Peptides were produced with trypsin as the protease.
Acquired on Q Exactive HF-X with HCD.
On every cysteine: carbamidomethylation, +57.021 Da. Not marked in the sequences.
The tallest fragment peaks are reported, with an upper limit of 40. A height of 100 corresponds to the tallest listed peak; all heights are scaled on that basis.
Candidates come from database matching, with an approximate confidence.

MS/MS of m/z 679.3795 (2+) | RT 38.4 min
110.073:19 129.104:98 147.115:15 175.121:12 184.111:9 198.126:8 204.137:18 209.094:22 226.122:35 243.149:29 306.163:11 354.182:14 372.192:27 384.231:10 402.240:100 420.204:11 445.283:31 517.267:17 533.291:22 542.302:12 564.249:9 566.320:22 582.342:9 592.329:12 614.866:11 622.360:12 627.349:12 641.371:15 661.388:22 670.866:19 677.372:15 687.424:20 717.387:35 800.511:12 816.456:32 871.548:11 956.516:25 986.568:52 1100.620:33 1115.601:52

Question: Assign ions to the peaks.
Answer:
* 147.115 = y1 +K
* 204.137 = y2 +G
* 402.240 = y4 +PT
* 517.267 = y5 +D
* 717.387 = y7 +SI
* 816.456 = y8 +V
* 986.568 = y10 +GL
* 1115.601 = y11 +E
* 622.360 = y12^2+ +K
* 243.149 = b2 +NK
* 372.192 = b3 +E
* 542.302 = b5 +GL
* 641.371 = b6 +V
* 956.516 = b9 +SID
* 129.104 = y1-18
* 384.231 = y4-18
* 226.122 = b2-17
* 354.182 = b3-18
* 670.866 = precursor-17^2+

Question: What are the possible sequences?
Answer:
- NKEGLVSIDPTGK 0.99

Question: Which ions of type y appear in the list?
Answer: y1, y2, y4, y5, y7, y8, y10, y11 and y12.

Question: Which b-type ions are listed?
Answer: b2, b3, b5, b6 and b9.

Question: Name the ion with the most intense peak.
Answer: The signal at m/z 402.240 is annotated y4: the last 4 residues (PTGK), charge 1+.